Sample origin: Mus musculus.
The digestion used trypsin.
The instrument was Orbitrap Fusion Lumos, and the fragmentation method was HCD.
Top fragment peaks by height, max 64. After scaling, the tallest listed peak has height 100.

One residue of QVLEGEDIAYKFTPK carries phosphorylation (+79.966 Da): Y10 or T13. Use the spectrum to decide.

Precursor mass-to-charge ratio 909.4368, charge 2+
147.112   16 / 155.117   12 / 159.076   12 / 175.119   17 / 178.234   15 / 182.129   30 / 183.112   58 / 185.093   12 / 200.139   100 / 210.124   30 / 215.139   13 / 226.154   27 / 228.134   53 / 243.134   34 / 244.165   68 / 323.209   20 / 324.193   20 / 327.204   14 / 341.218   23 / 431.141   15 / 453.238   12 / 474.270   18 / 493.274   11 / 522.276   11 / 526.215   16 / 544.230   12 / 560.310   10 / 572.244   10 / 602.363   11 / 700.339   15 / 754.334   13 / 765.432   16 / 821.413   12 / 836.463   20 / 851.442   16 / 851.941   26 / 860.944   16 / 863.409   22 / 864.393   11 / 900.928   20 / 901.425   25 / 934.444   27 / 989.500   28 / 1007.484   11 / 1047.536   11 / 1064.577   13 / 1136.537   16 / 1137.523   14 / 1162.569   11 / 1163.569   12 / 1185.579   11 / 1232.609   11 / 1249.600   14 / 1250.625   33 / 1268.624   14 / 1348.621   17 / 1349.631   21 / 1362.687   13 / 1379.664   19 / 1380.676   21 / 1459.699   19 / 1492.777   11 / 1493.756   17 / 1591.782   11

The peptide is QVLEGEDIAYKFT(+79.97)PK; the site is T13. Modification at T13 explains y4+ at 572.244 and y5+ at 700.339; modification at Y10 does not.

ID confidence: almost certain, 99%
What each peak is:
| m/z | ion |
|---|---|
| 200.14 | a2+ |
| 244.17 | y2+ |
| 228.13 | b2+ |
| 243.13 | int. LE |
| 1250.63 | y11-H3PO4+ |
| 210.12 | b2-H2O+ |
| 226.15 | y2-H2O+ |
| 934.44 | y7+ |
| 901.43 | prec-NH3++ 13C |
| 341.22 | b3+ |
| 863.41 | y6+ |
| 1380.68 | y12-H3PO4+ 13C |
| 1349.63 | y11+ 13C |
| 323.21 | b3-H2O+ |
| 900.93 | prec-NH3++ |
| 836.46 | y7-H3PO4+ |
| 324.19 | b3-NH3+ |
| 1379.66 | y12-H3PO4+ |
| 474.27 | y4-H3PO4+ |
| 1348.62 | y11+ |
| 765.43 | y6-H3PO4+ |
| 147.11 | y1+ |
| 431.14 | int. EGED |
| 700.34 | y5+ |
| 327.20 | y3-H3PO4+ |
| 215.14 | int. LE-CO |
| 754.33 | b7-NH3+ |
| 1064.58 | y9-H3PO4+ |
| 1163.57 | y9+ 13C |
| 453.24 | b4-NH3+ |
| 1047.54 | y8+ |
| 602.36 | y5-H3PO4+ |
| 1492.78 | y13-H3PO4+ |
| 1162.57 | y9+ |
| 572.24 | y4+ |